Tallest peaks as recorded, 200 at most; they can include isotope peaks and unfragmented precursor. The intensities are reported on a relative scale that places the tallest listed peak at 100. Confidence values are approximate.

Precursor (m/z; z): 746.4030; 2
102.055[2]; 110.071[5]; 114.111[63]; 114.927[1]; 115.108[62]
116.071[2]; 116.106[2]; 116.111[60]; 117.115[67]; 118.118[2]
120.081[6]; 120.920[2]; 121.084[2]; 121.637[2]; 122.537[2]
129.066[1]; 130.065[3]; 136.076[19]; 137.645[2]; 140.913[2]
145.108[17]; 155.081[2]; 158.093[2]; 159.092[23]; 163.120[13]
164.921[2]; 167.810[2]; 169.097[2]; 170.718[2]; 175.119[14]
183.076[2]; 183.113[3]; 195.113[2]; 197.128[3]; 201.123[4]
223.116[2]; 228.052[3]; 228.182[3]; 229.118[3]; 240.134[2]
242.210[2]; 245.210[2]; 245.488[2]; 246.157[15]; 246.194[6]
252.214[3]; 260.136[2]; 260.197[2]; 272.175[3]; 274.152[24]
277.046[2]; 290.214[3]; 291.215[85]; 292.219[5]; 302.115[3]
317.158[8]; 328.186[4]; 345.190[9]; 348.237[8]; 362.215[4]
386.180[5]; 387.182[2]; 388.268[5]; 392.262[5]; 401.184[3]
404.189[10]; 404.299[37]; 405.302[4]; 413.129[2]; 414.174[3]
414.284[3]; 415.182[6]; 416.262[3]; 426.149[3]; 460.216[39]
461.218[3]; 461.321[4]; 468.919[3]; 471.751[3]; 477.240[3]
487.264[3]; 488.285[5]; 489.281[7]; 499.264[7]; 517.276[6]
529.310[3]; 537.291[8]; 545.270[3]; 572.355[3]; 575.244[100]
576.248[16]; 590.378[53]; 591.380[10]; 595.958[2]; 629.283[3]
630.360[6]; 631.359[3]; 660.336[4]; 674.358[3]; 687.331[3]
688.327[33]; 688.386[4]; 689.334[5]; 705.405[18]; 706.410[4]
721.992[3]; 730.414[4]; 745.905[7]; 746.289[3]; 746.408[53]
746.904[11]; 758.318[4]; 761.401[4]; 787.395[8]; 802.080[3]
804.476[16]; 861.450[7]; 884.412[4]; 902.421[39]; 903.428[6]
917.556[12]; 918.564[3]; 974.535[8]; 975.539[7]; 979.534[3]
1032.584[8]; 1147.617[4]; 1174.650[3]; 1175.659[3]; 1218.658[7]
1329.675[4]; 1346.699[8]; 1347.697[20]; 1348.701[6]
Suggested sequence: [iTRAQ4plex]-EADDIVN[Deamidated]WLK[iTRAQ4plex] 99%
Modified residues: an iTRAQ 4-plex tag on the N-terminus, deamidation on N7 and an iTRAQ 4-plex tag on K10; Chemical formula: C62[13C]6H106N14[15N]2O21; Share of listed intensity explained: 67%; Backbone bonds with an ion: 9 of 9; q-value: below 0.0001; Species: Mus musculus; Order taken from the database: none
Fragment annotation: 291.22 (y1) | 404.30 (y2) | 590.38 (y3) | 705.41 (y4) | 804.48 (y5) | 917.56 (y6) | 1032.58 (y7) | 1147.62 (y8) | 1218.66 (y9) | 274.15 (b1) | 345.19 (b2) | 460.22 (b3) | 575.24 (b4) | 688.33 (b5) | 787.40 (b6) | 902.42 (b7) | 884.41 (b7-H2O) | 246.16 (a1) | 660.34 (a5) | 201.12 (internal DI-CO) | 229.12 (internal DI) | 302.12 (internal N[Deamidated]W) | 328.19 (internal DIV) | 401.18 (internal VN[Deamidated]W) | 415.18 (internal ADDI) | 102.06 (imm. E) | 159.09 (imm. W) | 145.11 (tag ion) | 114.11 (reporter ion) | 115.11 (reporter ion) | 116.11 (reporter ion) | 116.11 (reporter ion) | 117.12 (reporter ion) | 118.12 (reporter ion isotope) | 292.22 (y1 isotope) | 405.30 (y2 isotope) | 461.22 (b3 isotope) | 576.25 (b4 isotope) | 591.38 (y3 isotope) | 689.33 (b5 isotope) | 706.41 (y4 isotope) | 903.43 (b7 isotope) | 918.56 (y6 isotope)

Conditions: The origin of the sample is Mus musculus. Recorded for this sample: material: sperm; itraq mix: Cmtm4 knockout and wild type. Protein digestion was performed with trypsin. Run on Q Exactive.